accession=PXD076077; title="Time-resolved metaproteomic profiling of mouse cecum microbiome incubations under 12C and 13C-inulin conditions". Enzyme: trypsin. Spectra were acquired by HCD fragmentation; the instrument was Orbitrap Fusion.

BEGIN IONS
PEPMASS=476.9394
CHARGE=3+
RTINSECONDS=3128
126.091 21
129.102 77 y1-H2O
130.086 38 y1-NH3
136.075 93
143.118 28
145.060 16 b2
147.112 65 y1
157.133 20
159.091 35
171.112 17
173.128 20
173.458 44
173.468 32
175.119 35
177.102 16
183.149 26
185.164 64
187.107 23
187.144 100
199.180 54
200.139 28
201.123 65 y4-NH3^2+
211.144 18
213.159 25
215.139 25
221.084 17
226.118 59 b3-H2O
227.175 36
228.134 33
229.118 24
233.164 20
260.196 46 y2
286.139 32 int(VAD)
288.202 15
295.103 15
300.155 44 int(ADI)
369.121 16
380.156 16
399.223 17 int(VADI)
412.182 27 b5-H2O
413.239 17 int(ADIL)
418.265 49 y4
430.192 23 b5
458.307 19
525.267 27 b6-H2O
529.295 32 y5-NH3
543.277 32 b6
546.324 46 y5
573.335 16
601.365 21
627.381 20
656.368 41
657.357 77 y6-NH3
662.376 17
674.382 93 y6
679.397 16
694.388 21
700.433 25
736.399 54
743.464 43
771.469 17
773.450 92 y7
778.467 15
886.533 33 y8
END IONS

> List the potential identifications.
GSVADILVQQGTLK - 0.99

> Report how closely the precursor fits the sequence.
A theoretical m/z of 476.9401 puts the error at -1.4 ppm.

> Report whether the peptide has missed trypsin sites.
Zero missed sites.

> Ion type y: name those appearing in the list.
y1, y2, y4, y5, y6, y7 and y8.